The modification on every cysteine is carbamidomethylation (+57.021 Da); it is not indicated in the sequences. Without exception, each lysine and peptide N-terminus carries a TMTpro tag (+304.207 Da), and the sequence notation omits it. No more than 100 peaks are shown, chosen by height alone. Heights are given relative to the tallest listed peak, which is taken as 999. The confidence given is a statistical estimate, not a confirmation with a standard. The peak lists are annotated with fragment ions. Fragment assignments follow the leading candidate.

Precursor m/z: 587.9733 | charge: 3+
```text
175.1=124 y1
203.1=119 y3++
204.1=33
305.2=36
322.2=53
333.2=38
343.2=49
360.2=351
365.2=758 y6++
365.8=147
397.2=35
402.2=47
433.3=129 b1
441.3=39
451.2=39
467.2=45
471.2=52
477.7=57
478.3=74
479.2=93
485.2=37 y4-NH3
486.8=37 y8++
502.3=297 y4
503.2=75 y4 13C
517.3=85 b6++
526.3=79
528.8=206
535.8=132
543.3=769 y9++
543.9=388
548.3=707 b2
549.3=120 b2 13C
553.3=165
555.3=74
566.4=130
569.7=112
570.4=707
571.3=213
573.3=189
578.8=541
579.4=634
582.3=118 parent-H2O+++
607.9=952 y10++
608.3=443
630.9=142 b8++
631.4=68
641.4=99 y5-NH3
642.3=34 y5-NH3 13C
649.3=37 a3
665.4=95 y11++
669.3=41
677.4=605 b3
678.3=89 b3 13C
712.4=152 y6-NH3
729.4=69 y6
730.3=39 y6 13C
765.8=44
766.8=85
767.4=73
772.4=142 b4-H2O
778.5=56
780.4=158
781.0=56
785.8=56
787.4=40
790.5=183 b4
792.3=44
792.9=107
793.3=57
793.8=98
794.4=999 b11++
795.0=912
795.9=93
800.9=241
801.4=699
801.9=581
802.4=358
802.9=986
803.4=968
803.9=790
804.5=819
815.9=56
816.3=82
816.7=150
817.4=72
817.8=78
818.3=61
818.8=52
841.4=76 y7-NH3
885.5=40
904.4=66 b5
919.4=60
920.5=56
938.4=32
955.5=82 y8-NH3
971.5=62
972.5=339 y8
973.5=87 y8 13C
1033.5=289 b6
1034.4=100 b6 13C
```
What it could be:
#1 QDELNEARPTER | confident, 99%
Elemental formula: C66[13C]7H121N21[15N]2O27; Theoretical neutral mass: 1760.8978 Da; Mass error: +0.2 ppm; Cleavages seen: 9 of 11; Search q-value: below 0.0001; Measured neutral mass: 1760.898 Da; Stretches of unproven order: A7-R8, T10-E11

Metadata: Species of origin: Streptomyces formicae. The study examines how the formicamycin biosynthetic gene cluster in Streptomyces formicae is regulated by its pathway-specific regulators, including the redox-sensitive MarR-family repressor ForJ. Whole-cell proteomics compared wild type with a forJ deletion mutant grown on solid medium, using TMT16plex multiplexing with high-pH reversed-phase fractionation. Sample details: material: whole-cell biomass; medium: SFM agar; time: 5 days growth. The proteins had been digested by trypsin. Precursors were fragmented using CID; instrument: Orbitrap Eclipse. Fragments were measured at unit resolution, so match them within 0.5 m/z.